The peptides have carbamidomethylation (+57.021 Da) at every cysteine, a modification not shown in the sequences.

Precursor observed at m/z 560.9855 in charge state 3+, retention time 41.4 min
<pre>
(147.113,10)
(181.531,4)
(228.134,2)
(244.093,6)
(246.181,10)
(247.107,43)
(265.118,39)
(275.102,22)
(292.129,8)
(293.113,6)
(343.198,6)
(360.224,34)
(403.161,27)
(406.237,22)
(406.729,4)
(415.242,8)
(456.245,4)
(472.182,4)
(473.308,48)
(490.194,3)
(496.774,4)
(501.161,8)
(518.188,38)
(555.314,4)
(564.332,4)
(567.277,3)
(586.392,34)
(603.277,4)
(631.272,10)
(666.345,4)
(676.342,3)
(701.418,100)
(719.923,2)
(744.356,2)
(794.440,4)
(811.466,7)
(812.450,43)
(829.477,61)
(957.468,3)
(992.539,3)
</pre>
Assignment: unassigned
Precursor neutral mass: 1679.935 Da

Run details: Species: Homo sapiens. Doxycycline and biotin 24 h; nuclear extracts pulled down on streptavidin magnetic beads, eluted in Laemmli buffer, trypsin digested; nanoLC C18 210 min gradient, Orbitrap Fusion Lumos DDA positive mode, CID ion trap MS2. Sample details: strain: JVM2; material: nuclear protein extract; genotype: BioID2 only (control); treatment: doxycycline 0.1 ug/mL and biotin 50 uM; time: 24 h; extract: streptavidin pull-down of biotinylated proteins. The digest was prepared with trypsin. Note that the data were acquired on Orbitrap Fusion Lumos with HCD fragmentation.